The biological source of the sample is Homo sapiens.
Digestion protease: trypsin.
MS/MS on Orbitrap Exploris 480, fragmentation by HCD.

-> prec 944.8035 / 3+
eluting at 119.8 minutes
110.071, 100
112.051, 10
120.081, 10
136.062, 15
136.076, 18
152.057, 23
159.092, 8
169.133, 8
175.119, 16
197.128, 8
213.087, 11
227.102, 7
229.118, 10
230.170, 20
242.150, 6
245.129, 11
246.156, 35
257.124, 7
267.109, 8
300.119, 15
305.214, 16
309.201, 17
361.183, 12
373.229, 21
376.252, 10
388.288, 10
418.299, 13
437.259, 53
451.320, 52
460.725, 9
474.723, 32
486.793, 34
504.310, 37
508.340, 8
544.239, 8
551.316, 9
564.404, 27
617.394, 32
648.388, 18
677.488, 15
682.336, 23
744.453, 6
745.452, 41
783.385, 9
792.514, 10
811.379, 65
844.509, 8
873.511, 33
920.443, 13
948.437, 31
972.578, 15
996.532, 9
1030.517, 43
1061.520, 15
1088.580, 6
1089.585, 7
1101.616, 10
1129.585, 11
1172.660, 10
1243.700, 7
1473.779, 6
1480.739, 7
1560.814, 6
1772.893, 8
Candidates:
- (+304.21)-FN(+0.98)DEHIPDSPFVVPVASLSDDAR [85%]
PTMs: a TMTpro tag on the N-terminus and deamidation on N2
Molecular formula: C120[13C]7H191N29[15N]2O42
Calculated monoisotopic mass: 2831.3938 Da
Mass error: -1.8 ppm
Share of listed intensity explained: 38%
Bond coverage: 9 of 22
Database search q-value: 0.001
Neutral mass: 2831.389 Da
Fragment matches:
- imm(H), 110.071
- imm(F), 120.081
- y1, 175.119
- y2, 246.156
- internal-PDS, 300.119
- cleaved tag, 305.214
- y3, 361.183
- b5(2+), 474.723
- internal-PDSPF, 544.239
- b3, 682.336
- a4, 783.385
- b4, 811.379
- a5, 920.443
- b5, 948.437
- y10, 1030.517
- b6, 1061.520
- y11, 1129.585